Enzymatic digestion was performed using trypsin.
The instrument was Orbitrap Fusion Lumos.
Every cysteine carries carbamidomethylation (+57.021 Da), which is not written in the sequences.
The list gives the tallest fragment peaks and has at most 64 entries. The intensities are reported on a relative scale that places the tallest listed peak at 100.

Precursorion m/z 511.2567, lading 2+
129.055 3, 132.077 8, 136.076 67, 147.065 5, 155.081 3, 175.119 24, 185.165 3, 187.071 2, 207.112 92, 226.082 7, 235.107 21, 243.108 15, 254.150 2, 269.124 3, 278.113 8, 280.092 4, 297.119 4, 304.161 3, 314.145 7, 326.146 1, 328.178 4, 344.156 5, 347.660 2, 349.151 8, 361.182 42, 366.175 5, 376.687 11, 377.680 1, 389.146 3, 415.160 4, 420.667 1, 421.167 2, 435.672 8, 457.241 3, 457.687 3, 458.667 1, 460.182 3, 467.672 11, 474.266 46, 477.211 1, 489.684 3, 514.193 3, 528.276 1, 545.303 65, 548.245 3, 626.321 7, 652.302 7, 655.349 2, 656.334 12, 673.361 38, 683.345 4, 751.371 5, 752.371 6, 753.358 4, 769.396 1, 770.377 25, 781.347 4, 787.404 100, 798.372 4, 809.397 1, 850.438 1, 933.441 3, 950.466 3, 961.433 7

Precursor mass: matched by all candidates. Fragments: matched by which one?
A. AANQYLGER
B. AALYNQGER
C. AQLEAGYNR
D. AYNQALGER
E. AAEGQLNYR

D
Matched b and y ion counts: 6 for A, 4 for B, 2 for C, 12 for D and 2 for E.

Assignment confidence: near certain, 99%
Peaks accounted for: {"136.076": "immonium Y", "175.119": "y1", "187.071": "internal GE", "207.112": "a2", "235.107": "b2", "243.108": "internal NQ", "278.113": "internal YN", "304.161": "y2", "314.145": "internal NQA", "328.178": "y6-18^2+", "344.156": "y3-17", "349.151": "b3", "361.182": "y3", "457.241": "y4-17", "460.182": "b4-17", "474.266": "y4", "477.211": "b4", "528.276": "y5-17", "545.303": "y5", "548.245": "b5", "655.349": "y6-18", "656.334": "y6-17", "673.361": "y6", "769.396": "y7-18", "770.377": "y7-17", "787.404": "y7", "933.441": "y8-17", "950.466": "y8"}